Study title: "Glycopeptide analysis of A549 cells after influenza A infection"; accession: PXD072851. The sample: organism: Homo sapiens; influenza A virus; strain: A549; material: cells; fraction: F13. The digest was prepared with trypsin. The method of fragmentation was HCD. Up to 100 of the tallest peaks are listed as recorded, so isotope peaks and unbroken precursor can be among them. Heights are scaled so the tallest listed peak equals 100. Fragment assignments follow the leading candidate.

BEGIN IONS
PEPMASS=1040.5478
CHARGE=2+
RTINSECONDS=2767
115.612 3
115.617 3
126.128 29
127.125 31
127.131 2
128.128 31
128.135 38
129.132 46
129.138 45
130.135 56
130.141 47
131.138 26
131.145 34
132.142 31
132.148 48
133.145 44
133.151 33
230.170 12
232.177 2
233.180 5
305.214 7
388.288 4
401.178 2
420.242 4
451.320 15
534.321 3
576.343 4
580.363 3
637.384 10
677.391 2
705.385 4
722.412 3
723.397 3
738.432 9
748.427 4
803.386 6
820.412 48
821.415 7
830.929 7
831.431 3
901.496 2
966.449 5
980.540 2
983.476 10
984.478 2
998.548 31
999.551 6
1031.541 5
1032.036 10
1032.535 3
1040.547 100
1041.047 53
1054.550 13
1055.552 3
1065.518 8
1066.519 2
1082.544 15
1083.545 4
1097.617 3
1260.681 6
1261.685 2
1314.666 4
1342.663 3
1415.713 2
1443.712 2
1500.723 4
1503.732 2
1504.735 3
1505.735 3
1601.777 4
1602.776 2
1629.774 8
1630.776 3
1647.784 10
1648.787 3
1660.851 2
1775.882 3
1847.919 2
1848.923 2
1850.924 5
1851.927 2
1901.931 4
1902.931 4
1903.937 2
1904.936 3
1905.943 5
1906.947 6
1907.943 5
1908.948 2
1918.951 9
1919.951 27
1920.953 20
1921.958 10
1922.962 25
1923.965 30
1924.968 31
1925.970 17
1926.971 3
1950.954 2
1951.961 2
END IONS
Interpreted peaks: 451.32: y1 | 580.36: y2 | 637.38: y3 | 738.43: y4 | 901.50: y5 | 998.55: y6 | 1097.62: y7 | 1260.68: y8 | 1660.85: y11 | 830.93: y11 2+ | 420.24: b1 | 576.34: b2 | 705.39: b3 | 820.41: b4 | 983.48: b5 | 1082.54: b6 | 1342.66: b8 | 1443.71: b9 | 1500.72: b10 | 1629.77: b11 | 980.54: y6-H2O | 803.39: b4-NH3 | 966.45: b5-NH3 | 1065.52: b6-NH3 | 677.39: a3 | 1054.55: a6 | 1314.67: a8 | 1415.71: a9 | 1601.78: a11 | 1031.54: parent-H2O 2+ | 1032.04: parent-NH3 2+ | 1040.55: parent 2+ | 401.18: internal RED | 305.21: intact tag | 126.13: reporter ion | 127.13: reporter ion | 127.13: reporter ion | 128.13: reporter ion | 128.14: reporter ion | 129.13: reporter ion | 129.14: reporter ion | 130.14: reporter ion | 130.14: reporter ion | 131.14: reporter ion | 131.15: reporter ion | 132.14: reporter ion | 132.15: reporter ion | 133.15: reporter ion | 133.15: reporter ion | 821.42: b4 iso1 | 831.43: y11 2+ iso1 | 984.48: b5 iso1 | 999.55: y6 iso1 | 1032.54: parent-NH3 2+ iso1 | 1041.05: parent 2+ iso1 | 1055.55: a6 iso1 | 1066.52: b6-NH3 iso1 | 1083.55: b6 iso1 | 1261.69: y8 iso1 | 1602.78: a11 iso1 | 1630.78: b11 iso1
Interpretation: [TMTpro]-DREDYVPYTGEK[TMTpro]
Est. probability: 0.99
Monoisotopic mass: 2079.0770 Da | Precursor mass error: +2.0 ppm | Intensity explained: 78% | Cleavages seen: 11 of 11 | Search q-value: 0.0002 | Neutral mass: 2079.081 Da | Residues whose order the peaks leave open: none